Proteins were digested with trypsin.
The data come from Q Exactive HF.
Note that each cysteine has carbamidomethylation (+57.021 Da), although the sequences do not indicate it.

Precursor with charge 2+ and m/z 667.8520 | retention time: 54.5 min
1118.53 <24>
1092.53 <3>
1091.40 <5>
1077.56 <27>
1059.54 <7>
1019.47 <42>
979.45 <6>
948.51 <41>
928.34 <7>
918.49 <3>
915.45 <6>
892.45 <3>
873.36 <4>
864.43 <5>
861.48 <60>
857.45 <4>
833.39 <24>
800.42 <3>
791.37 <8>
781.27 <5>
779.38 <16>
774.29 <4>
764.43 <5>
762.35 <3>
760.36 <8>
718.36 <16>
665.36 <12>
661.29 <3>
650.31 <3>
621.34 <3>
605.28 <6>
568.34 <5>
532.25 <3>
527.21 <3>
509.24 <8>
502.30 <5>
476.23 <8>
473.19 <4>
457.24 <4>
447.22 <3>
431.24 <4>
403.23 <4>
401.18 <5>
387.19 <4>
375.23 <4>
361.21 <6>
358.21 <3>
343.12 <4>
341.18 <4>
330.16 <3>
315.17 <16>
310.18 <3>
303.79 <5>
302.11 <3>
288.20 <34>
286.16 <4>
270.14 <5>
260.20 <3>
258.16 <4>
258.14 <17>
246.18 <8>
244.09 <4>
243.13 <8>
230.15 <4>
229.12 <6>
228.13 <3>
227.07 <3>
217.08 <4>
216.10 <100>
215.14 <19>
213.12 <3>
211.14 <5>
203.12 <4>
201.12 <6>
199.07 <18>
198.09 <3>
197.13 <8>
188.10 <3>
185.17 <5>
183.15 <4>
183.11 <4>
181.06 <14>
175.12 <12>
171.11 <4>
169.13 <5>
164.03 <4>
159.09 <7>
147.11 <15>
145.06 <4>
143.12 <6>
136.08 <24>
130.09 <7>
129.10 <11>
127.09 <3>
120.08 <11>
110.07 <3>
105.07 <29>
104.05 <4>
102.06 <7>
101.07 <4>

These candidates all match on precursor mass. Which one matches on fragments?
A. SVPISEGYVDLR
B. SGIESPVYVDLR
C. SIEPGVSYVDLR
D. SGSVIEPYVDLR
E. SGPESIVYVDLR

Choice B, SGIESPVYVDLR.

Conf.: 0.99
Explained peaks: {"imm(E)": 102.06, "imm(Y)": 136.08, "b2": 145.06, "y1": 175.12, "a3": 230.15, "b3": 258.14, "y2": 288.20, "int IES": 330.16, "b4": 387.19, "y3": 403.23, "y7^2": 431.24, "int SPVY": 447.22, "y4": 502.30, "y5": 665.36, "y6": 764.43, "y7": 861.48, "y8": 948.51, "y9-H2O": 1059.54, "y9": 1077.56}